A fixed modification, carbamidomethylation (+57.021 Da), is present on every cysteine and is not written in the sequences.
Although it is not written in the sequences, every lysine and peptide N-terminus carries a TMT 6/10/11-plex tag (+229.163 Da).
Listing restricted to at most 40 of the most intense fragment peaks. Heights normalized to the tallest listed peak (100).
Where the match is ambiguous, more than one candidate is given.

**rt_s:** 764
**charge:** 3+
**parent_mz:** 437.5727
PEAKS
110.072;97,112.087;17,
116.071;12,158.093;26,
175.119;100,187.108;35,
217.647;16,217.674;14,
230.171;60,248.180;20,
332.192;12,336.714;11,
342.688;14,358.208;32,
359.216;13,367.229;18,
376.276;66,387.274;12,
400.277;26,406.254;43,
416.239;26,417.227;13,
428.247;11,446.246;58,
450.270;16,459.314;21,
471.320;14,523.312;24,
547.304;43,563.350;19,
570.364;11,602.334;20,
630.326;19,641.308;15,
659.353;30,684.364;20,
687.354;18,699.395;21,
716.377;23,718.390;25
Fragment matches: 175.119 y1, 387.274 y3, 547.304 y4, 684.364 y5, 342.688 y5^2, 367.229 b1, 158.093 y1-NH3, 450.270 b2-CH4SO, 563.350 b3-CH4SO, 416.239 prec-CH4SO^3, 110.072 imm(H), 112.087 imm(R-NH3), 230.171 cleaved tag
Call: HM(ox)LHCLVR - 0.85; else ESPSGTM(ox)K - 0.05
More than one sequence is compatible with the scan.
PTMs: oxidation on M2
Backbone bonds with an ion: 5 of 7
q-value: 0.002
Source protein: Translation initiation factor eIF2B subunit delta (Eif2b4, Q63186)
Location: 372-379
Species: Rattus norvegicus

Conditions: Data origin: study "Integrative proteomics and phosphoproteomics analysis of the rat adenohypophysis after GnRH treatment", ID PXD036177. Sample species: Rattus norvegicus. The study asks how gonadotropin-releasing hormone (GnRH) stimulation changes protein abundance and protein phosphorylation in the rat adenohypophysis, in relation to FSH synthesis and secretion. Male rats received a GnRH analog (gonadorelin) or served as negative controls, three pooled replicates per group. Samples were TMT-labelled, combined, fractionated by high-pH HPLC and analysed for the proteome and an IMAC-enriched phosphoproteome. The sample was digested using trypsin. Note that the data were acquired on Q Exactive HF with HCD fragmentation.